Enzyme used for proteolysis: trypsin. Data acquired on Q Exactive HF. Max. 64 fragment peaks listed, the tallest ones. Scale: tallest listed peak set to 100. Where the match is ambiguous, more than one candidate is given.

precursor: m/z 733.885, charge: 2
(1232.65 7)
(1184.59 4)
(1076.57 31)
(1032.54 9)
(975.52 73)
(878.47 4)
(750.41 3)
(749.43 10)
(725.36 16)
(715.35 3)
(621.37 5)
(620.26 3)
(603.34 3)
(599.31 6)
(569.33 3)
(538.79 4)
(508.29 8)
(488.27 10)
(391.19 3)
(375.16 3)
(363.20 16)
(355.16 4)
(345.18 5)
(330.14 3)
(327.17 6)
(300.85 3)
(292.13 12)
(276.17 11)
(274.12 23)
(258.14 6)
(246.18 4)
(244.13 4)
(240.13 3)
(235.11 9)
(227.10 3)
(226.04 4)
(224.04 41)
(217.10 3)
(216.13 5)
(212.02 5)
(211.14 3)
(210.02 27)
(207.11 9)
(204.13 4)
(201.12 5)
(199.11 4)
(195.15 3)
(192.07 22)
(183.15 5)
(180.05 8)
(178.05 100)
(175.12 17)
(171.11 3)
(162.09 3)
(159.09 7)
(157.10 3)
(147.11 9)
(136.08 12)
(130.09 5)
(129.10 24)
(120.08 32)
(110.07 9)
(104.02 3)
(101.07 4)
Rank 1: FSGVTPEQLGYIR - near certain
Elemental formula: C67H103N17O20
Share of listed intensity explained: 51%
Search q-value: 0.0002
Annotated peaks:
(1232.65 7) <y11>
(1184.59 4) <n/a>
(1076.57 31) <y9>
(1032.54 9) <n/a>
(975.52 73) <y8>
(878.47 4) <y7>
(750.41 3) <n/a>
(749.43 10) <y6>
(725.36 16) <n/a>
(715.35 3) <n/a>
(621.37 5) <y5>
(620.26 3) <n/a>
(603.34 3) <n/a>
(599.31 6) <n/a>
(569.33 3) <n/a>
(538.79 4) <y9++>
(508.29 8) <y4>
(488.27 10) <y8++>
(391.19 3) <b4>
(375.16 3) <n/a>
(363.20 16) <a4>
(355.16 4) <internal-PEQ>
(345.18 5) <internal-SGVT>
(330.14 3) <n/a>
(327.17 6) <n/a>
(300.85 3) <n/a>
(292.13 12) <b3>
(276.17 11) <n/a>
(274.12 23) <b3-H2O>
(258.14 6) <internal-GVT>
(246.18 4) <n/a>
(244.13 4) <internal-SGV>
(240.13 3) <internal-GVT-H2O>
(235.11 9) <b2>
(227.10 3) <internal-PE>
(226.04 4) <n/a>
(224.04 41) <n/a>
(217.10 3) <b2-H2O>
(216.13 5) <n/a>
(212.02 5) <n/a>
(211.14 3) <n/a>
(210.02 27) <n/a>
(207.11 9) <a2>
(204.13 4) <n/a>
(201.12 5) <internal-VT>
(199.11 4) <internal-TP>
(195.15 3) <n/a>
(192.07 22) <n/a>
(183.15 5) <n/a>
(180.05 8) <n/a>
(178.05 100) <n/a>
(175.12 17) <y1>
(171.11 3) <internal-LG>
(162.09 3) <n/a>
(159.09 7) <n/a>
(157.10 3) <internal-GV>
(147.11 9) <n/a>
(136.08 12) <immonium Y>
(130.09 5) <n/a>
(129.10 24) <internal-GV-CO>
(120.08 32) <immonium F>
(110.07 9) <n/a>
(104.02 3) <n/a>
(101.07 4) <immonium Q>